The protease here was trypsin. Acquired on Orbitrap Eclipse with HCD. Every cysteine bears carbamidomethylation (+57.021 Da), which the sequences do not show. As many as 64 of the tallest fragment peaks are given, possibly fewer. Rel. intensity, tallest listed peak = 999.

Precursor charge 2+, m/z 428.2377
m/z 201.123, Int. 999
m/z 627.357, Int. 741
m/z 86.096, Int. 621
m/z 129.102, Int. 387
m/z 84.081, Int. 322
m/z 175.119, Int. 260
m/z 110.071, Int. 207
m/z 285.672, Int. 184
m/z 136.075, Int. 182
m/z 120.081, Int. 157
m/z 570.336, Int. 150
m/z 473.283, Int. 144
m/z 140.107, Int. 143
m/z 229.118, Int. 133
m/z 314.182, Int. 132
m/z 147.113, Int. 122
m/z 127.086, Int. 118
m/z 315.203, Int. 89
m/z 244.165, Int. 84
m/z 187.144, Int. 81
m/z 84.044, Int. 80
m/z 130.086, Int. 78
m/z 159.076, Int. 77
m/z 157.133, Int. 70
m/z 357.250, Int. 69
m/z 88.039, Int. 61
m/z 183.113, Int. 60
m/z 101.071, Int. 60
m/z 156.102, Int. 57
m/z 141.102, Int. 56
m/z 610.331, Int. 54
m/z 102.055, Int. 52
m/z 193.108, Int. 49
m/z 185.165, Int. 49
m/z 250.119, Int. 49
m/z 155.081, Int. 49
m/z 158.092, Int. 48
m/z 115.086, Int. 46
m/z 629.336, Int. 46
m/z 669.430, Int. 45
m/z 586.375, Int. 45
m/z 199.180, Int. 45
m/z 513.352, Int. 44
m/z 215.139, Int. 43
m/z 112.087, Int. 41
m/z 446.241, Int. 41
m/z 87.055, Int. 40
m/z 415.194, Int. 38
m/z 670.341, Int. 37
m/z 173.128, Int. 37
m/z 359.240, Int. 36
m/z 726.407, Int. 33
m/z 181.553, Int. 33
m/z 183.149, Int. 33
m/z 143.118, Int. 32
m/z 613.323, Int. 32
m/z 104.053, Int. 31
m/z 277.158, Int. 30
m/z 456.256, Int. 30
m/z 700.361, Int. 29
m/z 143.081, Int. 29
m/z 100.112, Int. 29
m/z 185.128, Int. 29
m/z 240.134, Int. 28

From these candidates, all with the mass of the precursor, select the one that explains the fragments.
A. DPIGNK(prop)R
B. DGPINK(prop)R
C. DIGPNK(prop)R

Choice C (DIGPNK(prop)R). For the b and y ions, the match counts are 3 for A, 4 for B and 8 for C.

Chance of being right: 0.90
What each peak is: 201.123 a2, 627.357 y5, 86.096 immonium L/I, 175.119 y1, 285.672 y4 2+, 570.336 y4, 473.283 y3, 229.118 b2, 314.182 y5 2+, 127.086 GP-CO internal, 88.039 a1, 610.331 y5-NH3, 155.081 GP internal, 158.092 y1-NH3, 112.087 immonium R-NH3, 87.055 immonium N, 359.240 y2, 277.158 y4-NH3 2+, 456.256 y3-NH3